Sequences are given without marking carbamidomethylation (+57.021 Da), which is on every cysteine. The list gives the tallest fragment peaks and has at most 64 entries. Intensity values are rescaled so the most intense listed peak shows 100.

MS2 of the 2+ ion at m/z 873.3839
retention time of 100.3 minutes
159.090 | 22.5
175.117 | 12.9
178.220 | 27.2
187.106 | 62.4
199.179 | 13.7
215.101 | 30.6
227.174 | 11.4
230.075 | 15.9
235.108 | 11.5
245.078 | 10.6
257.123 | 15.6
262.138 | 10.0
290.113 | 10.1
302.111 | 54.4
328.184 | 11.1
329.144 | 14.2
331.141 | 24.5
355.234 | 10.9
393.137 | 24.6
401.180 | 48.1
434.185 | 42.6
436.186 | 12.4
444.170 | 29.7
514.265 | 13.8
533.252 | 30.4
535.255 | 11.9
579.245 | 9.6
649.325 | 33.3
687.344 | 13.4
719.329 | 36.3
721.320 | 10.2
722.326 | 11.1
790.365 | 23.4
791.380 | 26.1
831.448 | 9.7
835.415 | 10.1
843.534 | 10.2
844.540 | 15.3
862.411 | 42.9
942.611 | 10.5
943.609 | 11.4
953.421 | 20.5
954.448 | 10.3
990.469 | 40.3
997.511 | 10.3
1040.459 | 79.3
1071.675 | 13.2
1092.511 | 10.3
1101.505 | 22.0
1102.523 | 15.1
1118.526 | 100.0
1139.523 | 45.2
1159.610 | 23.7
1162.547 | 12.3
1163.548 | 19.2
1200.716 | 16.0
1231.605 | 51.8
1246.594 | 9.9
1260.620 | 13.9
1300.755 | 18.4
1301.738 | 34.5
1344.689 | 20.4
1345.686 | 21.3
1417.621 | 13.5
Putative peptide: DVNDYVSYAWVGDS(+27.99)K
Certainty: 90%
Alternatives: nothing close
Elemental formula: C78H108N18O28 | Intensity explained: 33% | Source protein: Inositol polyphosphate 5-phosphatase K (INPP5K, Q9BT40) | Organism: Homo sapiens | Residues the ladder does not order: D1-V2, G12-D13, S14-K15
Assignments: 1040.459 y(9); 187.106 a(2); 1139.523 y(10); 434.185 y(4); 719.329 y(6); 215.101 b(2); 533.252 y(5); 444.170 b(4); 393.137 NDY internal; 790.365 y(7); 159.090 W immonium; 953.421 y(8); 329.144 b(3); 1417.621 y(12); 262.138 y(2)

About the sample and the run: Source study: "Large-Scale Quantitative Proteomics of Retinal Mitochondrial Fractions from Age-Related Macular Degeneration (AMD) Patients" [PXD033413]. Sample organism: Homo sapiens. Sample conditions: material: retinal pigment epithelium, organelle-enriched fraction; clinical group: early AMD (Minnesota Grading System stage 2). Enzyme used for proteolysis: trypsin. Acquired on Orbitrap Fusion Lumos.